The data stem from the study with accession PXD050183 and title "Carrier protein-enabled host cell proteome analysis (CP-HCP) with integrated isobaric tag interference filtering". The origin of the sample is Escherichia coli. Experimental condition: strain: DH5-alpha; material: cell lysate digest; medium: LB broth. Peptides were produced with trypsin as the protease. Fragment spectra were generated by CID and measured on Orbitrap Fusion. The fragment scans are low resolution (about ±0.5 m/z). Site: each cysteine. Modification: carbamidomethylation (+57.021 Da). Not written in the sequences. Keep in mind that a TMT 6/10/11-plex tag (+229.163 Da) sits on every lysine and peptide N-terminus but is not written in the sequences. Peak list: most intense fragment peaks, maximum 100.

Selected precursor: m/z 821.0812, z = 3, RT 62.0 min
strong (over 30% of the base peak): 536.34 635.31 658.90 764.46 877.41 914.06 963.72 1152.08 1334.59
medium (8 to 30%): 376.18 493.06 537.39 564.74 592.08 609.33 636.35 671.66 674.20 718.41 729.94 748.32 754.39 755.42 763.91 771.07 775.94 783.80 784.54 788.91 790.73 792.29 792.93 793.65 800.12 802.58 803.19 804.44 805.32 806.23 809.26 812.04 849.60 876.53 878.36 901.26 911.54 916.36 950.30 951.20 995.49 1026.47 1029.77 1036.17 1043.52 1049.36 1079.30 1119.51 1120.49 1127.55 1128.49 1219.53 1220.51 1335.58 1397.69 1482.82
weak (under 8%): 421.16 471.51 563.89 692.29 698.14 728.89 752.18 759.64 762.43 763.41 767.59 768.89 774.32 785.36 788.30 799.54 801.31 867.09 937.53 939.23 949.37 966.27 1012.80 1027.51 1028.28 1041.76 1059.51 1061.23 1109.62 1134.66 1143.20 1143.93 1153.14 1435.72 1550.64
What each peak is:
376.18	y1
536.34	y2
537.39	y2 iso1
609.33	b9-H2O++
635.31	y3
636.35	y3 iso1
658.90	b10-H2O++
718.41	b11++
748.32	b5
764.46	y4
775.94	b12++
792.93	y11++
849.60	b13++
877.41	b6
878.36	b6 iso1
911.54	y5
914.06	b14++
963.72	b15++
1026.47	y6
1027.51	y6 iso1
1043.52	b16++ or y16-H2O++
1127.55	y7
1128.49	y7 iso1
1334.59	b10
1335.58	b10 iso1
1435.72	b11
1550.64	b12
Sequences that fit:
  QIGGYEPCTVTDFEVCK, probability 99%
Mods: only the fixed ones | Formula: C102[13C]8H171N23[15N]2O34S2 | Cleavages seen: 9 of 16 | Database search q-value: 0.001 | Organism: Escherichia coli